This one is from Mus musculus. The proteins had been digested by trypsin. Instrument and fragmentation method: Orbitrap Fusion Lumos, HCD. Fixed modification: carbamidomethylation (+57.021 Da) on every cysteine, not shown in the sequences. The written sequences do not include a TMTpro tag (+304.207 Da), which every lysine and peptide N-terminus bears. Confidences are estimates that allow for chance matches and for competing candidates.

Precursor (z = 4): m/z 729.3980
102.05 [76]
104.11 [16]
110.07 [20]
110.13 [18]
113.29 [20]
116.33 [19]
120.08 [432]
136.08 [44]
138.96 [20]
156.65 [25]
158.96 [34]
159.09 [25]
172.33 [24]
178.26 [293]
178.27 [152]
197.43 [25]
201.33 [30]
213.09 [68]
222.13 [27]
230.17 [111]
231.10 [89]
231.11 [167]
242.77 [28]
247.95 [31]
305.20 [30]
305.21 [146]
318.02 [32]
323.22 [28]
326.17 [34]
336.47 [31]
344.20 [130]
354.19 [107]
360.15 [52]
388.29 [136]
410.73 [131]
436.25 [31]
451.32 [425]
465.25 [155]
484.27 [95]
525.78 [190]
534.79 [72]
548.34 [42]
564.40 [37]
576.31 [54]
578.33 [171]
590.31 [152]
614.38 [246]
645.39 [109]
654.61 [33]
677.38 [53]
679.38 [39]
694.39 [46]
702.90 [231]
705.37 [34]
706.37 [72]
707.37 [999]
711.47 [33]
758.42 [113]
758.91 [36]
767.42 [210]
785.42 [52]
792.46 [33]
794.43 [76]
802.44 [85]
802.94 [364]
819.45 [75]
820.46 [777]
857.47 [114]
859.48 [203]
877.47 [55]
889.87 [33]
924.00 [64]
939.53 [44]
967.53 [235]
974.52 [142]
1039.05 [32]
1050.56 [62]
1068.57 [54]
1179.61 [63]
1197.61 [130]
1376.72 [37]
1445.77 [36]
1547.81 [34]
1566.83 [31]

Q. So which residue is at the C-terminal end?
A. Lysine (K).

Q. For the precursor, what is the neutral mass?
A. The m/z less the proton mass (1.00728), all multiplied by 4, is 2913.563 Da.

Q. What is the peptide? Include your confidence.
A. CLELFTELAEDKENYK
Confidence: 0.99

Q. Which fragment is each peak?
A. 102.05 E immonium; 120.08 F immonium; 136.08 Y immonium; 213.09 int(TE-H2O); 231.10 int(TE); 305.21 whole tag; 451.32 y_1; 465.25 b_1; 548.34 int(DK); 578.33 b_2; 614.38 y_2; 645.39 y_5++; 677.38 int(EDK); 679.38 a_3; 694.39 y_6-NH3++; 702.90 y_6++; 707.37 b_3; 758.42 y_7-H2O++; 758.91 y_7-NH3++; 767.42 y_7++; 792.46 a_4; 794.43 y_8-NH3++; 802.44 b_4-H2O; 802.94 y_8++; 820.46 b_4; 857.47 y_4; 859.48 y_9++; 924.00 y_10++; 939.53 a_5; 967.53 b_5; 974.52 y_11++; 1039.05 y_12-H2O++; 1050.56 b_6-H2O; 1068.57 b_6; 1179.61 b_7-H2O; 1197.61 b_7

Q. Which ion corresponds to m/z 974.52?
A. m/z 974.52 is identified as y_11++, representing the last 11 residues (TELAEDKENYK), charge 2+.